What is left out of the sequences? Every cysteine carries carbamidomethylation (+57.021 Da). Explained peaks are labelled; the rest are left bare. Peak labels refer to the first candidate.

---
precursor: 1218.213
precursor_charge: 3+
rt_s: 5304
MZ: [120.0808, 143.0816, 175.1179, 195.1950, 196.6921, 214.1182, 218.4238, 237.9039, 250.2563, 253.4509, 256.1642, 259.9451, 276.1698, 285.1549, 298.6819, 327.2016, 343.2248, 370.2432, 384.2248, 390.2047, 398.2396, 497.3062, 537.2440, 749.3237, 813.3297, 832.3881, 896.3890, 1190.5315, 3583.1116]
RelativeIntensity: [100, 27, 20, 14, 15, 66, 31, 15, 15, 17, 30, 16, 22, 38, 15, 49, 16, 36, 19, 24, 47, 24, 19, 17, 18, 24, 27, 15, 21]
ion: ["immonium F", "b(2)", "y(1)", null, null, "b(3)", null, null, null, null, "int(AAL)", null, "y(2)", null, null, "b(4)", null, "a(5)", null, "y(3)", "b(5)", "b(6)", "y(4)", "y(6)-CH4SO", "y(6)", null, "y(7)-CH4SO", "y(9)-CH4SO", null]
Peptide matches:
* AAALAVGYEGAGTVEFIFDNDTGEFFFM[+15.9949]EM[+15.9949]NTR [90%]
Modifications: oxidation on M28 and oxidation on M30; Calculated monoisotopic mass: 3651.6174 Da; Intensity explained: 68%; Organism: Aspergillus fumigatus; Precursor neutral mass: 3651.617 Da

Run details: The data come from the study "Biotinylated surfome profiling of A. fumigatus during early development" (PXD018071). Taxonomy: Aspergillus fumigatus CEA10. Cleavage enzyme: trypsin. MS instrument: Q Exactive HF.